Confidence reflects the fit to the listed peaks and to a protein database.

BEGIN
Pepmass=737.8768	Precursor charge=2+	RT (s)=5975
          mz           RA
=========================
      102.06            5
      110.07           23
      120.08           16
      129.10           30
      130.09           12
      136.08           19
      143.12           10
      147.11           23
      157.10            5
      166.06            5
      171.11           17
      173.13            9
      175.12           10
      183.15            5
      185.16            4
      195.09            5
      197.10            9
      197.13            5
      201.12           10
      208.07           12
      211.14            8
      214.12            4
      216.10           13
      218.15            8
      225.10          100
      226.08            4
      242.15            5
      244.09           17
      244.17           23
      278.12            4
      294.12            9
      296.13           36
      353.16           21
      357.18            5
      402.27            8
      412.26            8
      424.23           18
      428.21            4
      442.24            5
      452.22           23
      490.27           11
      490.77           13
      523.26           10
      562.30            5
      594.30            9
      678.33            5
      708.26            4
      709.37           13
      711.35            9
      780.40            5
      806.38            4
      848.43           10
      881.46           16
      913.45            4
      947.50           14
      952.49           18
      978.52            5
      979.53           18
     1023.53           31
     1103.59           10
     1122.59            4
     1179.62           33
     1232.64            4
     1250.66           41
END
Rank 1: SHAGVAATAFC[Carbamidomethyl]ALAK, 99%
Chemical formula: C64H103N19O19S | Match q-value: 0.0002 | Neutral mass: 1473.739 Da | Order not fixed by the main ion series: S1-H2, A12-L13
Assigned peaks: imm H = 110.07, imm F = 120.08, y1-H2O = 129.10, y1-NH3 = 130.09, int. VA-CO = 143.12, y1 = 147.11, int. GV = 157.10, int. VA = 171.11, a2 = 197.10, y2-NH3 = 201.12, y2 = 218.15, b2 = 225.10, int. VAA = 242.15, b3-H2O = 278.12, b3 = 296.13, b4 = 353.16, y4 = 402.27, a5 = 424.23, b5 = 452.22, b6 = 523.26, y5 = 562.30, b7 = 594.30, y6 = 709.37, y7 = 780.40, y8 = 881.46, b10 = 913.45, y9 = 952.49, y10 = 1023.53, y11 = 1122.59, y12 = 1179.62, y13-H2O = 1232.64, y13 = 1250.66

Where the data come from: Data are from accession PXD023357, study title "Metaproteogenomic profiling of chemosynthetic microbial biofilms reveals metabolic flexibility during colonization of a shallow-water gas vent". enzyme=trypsin.